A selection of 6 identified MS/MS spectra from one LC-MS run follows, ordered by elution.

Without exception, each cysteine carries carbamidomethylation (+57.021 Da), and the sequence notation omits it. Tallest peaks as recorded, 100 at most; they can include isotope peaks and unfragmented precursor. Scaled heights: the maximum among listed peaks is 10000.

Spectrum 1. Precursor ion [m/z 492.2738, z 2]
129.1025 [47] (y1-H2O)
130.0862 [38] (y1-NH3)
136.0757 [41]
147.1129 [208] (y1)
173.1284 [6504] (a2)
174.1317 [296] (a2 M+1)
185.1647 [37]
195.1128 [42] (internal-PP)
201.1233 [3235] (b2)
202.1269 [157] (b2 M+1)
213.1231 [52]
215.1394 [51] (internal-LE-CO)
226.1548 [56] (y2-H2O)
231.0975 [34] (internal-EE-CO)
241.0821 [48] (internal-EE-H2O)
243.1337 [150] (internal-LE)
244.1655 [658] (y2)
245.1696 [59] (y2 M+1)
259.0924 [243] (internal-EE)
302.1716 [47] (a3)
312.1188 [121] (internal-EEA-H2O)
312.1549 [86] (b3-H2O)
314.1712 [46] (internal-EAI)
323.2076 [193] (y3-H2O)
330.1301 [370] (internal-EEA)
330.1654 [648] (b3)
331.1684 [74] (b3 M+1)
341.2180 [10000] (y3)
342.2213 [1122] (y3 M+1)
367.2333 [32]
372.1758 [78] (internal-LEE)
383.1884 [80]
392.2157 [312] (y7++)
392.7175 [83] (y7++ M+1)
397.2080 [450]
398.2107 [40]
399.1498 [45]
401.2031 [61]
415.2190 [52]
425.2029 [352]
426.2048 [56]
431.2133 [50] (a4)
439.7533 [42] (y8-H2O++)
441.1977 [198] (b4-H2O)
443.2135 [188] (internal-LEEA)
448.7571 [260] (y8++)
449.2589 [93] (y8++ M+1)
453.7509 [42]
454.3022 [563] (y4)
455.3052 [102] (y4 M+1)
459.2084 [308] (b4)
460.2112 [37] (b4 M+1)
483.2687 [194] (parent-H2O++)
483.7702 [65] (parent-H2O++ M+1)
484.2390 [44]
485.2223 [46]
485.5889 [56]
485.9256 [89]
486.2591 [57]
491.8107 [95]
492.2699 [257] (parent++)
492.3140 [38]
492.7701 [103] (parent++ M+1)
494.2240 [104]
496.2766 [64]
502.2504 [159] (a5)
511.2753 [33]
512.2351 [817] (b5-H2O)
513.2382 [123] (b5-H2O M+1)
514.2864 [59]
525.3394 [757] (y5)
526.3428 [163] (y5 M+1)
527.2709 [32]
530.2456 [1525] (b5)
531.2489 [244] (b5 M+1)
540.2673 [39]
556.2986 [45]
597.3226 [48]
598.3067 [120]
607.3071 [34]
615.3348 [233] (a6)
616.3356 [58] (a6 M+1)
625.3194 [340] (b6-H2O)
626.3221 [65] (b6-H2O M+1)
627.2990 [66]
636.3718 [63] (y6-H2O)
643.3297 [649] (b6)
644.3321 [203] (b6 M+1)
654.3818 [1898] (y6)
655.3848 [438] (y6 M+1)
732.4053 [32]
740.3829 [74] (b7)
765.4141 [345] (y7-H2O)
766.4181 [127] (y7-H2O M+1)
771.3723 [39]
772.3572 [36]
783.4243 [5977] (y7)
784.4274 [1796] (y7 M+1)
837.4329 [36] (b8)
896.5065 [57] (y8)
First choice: SLEEAIPPK (confidence 0.99)

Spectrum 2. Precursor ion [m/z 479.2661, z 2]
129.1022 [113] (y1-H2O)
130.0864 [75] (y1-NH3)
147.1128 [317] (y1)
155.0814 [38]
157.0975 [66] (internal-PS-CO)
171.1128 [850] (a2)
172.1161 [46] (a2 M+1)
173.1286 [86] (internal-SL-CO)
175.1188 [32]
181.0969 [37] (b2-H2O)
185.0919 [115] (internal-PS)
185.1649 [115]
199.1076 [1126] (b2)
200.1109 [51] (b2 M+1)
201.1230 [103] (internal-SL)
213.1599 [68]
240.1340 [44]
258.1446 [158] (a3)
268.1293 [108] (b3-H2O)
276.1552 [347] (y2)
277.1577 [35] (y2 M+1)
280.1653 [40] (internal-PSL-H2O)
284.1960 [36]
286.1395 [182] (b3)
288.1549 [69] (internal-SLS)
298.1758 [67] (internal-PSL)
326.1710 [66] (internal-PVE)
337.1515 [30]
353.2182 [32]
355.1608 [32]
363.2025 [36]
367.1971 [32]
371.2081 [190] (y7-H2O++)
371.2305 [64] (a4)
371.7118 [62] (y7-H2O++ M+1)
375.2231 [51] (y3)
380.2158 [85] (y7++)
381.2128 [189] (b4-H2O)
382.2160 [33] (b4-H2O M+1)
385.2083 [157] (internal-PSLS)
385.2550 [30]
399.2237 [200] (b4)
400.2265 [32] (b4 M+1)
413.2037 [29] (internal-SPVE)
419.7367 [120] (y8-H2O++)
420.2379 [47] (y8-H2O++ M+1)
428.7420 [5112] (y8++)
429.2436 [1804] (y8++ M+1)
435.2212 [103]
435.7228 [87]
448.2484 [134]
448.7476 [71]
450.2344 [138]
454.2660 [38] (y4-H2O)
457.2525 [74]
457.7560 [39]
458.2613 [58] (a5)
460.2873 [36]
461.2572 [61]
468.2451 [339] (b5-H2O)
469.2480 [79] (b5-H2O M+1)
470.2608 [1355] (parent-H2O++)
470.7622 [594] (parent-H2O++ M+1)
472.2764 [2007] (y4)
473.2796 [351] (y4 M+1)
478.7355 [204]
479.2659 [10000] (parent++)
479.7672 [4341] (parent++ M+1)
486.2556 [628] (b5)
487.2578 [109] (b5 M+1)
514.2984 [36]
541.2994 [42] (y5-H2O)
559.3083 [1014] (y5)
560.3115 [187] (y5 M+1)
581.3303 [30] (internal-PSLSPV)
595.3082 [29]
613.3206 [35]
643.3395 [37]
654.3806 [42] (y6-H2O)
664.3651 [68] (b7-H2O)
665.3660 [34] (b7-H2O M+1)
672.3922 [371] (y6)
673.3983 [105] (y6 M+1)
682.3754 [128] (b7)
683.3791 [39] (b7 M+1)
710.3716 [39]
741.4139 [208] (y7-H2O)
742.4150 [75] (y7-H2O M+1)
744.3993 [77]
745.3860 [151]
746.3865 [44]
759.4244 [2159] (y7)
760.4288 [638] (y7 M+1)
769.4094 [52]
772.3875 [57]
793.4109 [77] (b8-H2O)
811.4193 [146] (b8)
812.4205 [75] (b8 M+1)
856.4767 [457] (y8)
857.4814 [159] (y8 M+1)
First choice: TPSLSPVEK (confidence 0.99)

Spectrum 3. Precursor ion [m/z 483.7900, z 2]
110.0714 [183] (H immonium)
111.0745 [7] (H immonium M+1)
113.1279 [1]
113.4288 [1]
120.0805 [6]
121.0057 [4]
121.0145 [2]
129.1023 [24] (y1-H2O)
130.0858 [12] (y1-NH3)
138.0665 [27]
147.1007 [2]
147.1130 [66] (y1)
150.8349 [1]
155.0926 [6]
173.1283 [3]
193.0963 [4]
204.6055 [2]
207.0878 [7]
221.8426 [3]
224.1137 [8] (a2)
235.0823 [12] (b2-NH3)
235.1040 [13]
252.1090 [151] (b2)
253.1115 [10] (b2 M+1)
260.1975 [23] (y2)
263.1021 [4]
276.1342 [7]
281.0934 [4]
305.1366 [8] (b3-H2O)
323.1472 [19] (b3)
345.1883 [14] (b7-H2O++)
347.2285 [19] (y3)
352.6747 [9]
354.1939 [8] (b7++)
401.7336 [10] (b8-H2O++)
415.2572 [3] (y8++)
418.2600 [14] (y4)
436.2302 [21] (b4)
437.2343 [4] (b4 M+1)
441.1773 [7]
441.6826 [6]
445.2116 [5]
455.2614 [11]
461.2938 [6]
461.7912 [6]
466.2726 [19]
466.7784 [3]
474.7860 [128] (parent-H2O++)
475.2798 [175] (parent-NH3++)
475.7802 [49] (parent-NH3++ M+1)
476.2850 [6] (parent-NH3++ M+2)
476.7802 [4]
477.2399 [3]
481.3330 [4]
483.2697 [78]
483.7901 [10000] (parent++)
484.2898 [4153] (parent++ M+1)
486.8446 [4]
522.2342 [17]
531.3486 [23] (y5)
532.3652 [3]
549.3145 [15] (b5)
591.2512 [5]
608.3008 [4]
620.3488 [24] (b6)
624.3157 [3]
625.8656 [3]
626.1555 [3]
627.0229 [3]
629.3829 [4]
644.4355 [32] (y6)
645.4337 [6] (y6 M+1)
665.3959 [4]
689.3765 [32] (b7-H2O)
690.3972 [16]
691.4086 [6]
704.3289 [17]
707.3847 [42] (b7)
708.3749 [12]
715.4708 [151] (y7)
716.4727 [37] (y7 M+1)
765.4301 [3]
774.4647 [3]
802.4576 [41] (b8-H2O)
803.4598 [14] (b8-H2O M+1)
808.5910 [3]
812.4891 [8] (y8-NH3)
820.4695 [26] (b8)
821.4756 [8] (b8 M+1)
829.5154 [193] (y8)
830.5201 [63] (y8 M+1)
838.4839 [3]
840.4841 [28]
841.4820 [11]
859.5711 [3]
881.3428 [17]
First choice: HNAILASIK (confidence 0.99)

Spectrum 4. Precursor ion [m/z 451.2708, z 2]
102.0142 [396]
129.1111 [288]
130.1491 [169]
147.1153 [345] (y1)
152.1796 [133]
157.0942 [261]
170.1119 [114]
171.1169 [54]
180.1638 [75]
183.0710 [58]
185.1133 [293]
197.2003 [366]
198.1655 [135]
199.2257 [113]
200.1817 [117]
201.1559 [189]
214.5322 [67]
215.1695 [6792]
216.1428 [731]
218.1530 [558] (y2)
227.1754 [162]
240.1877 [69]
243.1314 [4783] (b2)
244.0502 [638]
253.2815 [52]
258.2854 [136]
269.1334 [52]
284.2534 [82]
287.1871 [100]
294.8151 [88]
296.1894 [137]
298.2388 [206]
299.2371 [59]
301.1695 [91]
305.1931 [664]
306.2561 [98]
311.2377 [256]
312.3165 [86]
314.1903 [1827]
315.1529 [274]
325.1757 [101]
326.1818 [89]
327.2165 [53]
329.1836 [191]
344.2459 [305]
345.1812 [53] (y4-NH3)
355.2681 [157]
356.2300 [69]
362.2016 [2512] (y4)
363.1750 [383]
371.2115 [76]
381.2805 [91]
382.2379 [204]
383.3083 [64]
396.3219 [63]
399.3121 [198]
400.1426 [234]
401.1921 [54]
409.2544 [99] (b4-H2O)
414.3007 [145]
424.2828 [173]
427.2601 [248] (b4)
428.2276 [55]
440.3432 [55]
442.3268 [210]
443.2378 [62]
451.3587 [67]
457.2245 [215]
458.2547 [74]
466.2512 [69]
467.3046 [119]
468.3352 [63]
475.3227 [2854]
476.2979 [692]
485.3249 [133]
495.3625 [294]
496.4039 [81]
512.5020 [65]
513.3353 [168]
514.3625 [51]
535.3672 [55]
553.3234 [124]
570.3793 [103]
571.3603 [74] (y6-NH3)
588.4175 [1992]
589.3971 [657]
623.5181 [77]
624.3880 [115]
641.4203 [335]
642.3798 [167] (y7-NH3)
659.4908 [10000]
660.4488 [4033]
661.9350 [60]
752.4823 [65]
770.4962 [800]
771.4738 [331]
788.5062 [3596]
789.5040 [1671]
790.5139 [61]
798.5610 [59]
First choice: LEALLGSAK (confidence 0.95)

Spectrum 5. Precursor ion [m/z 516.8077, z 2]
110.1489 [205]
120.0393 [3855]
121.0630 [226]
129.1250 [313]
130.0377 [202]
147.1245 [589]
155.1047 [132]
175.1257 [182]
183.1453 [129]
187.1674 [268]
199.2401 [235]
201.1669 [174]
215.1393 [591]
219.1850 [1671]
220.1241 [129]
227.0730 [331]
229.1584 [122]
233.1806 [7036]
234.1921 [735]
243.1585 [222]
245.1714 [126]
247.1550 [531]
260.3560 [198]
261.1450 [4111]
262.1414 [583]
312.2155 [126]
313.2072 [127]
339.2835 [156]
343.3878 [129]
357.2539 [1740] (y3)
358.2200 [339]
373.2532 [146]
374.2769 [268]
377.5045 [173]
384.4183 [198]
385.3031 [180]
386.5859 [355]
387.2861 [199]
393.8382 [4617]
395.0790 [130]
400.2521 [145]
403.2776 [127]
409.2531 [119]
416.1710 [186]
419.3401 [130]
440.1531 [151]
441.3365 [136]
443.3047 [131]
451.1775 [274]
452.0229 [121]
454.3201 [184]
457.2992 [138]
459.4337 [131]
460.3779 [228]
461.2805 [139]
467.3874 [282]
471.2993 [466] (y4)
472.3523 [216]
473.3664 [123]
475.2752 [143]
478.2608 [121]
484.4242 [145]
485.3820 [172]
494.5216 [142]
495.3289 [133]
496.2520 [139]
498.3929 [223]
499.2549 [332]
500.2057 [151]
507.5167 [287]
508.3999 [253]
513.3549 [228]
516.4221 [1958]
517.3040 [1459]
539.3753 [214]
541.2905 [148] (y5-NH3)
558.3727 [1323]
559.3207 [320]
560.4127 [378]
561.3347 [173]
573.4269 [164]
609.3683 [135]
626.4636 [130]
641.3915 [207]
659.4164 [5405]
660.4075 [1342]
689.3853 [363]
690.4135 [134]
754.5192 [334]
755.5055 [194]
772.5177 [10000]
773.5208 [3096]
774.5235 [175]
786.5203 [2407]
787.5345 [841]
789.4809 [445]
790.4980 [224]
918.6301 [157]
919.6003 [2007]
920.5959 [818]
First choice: LFITSNPLK (confidence 0.85); alternatively none of these (confidence 0.15)

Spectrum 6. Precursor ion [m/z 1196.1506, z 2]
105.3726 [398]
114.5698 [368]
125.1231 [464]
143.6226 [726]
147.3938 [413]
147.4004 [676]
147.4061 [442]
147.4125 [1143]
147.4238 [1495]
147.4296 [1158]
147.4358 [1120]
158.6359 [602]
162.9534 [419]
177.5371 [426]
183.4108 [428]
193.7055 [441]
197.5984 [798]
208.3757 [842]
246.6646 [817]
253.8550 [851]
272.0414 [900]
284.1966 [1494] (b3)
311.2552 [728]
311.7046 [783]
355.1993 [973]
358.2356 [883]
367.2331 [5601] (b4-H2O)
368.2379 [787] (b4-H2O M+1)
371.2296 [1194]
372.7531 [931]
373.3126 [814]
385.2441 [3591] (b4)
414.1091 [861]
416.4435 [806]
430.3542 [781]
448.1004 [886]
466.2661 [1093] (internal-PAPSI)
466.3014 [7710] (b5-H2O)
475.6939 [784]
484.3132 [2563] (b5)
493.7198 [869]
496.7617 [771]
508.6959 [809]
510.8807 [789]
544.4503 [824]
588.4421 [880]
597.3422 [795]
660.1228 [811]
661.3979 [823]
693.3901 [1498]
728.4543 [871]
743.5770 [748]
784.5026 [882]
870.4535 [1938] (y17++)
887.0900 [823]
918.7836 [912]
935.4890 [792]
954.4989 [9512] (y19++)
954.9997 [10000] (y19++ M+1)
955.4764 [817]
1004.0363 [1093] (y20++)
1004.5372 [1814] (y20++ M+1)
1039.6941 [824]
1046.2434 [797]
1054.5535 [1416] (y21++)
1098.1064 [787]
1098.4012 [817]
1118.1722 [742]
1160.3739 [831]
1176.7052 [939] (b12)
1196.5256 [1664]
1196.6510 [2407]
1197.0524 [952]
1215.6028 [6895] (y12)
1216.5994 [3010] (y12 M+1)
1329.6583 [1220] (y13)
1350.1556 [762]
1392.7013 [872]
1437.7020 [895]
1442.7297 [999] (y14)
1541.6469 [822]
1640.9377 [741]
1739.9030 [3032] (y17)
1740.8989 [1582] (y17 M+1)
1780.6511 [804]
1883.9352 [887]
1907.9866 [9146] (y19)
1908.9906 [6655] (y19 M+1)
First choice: ALVTVPAPSILNPPAESQSGMALK (confidence 0.90)

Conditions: Frag. method: HCD. The sample consists of synthetic peptides.